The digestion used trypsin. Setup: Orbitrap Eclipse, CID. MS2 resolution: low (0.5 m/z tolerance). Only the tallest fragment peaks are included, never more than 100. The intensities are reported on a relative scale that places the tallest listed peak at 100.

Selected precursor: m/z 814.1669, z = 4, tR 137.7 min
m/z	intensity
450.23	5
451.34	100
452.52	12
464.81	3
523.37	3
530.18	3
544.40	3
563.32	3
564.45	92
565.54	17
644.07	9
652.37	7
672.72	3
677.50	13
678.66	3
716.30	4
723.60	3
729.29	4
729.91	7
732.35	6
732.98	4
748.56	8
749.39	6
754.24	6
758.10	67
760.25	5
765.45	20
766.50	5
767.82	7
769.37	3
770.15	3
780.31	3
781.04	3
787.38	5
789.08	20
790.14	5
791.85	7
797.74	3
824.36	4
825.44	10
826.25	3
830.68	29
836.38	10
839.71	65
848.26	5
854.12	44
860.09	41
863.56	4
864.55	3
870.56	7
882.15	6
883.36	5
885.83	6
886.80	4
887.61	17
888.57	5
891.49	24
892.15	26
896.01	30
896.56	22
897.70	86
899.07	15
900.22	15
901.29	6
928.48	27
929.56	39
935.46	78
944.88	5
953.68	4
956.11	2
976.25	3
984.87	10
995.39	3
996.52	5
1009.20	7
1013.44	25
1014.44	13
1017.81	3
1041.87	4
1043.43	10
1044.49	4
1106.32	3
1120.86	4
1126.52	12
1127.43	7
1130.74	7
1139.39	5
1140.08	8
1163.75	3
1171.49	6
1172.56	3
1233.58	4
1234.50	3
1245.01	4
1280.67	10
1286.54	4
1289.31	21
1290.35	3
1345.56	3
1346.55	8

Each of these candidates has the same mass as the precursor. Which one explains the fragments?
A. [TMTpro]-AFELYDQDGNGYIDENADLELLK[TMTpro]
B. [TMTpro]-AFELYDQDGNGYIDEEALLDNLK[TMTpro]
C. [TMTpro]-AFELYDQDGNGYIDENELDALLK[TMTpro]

The answer is C, [TMTpro]-AFELYDQDGNGYIDENELDALLK[TMTpro].

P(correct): 0.99
Fragment assignments: {"451.34": "y(1)", "452.52": "y(1)+i", "523.37": "b(2)", "564.45": "y(2)", "565.54": "y(2)+i", "644.07": "b(8)²⁺", "652.37": "b(3)", "677.50": "y(3)", "678.66": "y(3)+i", "748.56": "y(4)", "758.10": "b(11)²⁺", "765.45": "b(4)", "766.50": "b(4)+i", "789.08": "y(11)²⁺", "839.71": "b(12)²⁺", "863.56": "y(5)", "870.56": "y(12)²⁺", "896.01": "b(13)²⁺", "899.07": "y(13)²⁺", "928.48": "b(5)", "956.11": "y(14)²⁺", "984.87": "y(15)²⁺", "1043.43": "b(6)", "1044.49": "b(6)+i", "1286.54": "b(8)", "1289.31": "b(20)²⁺"}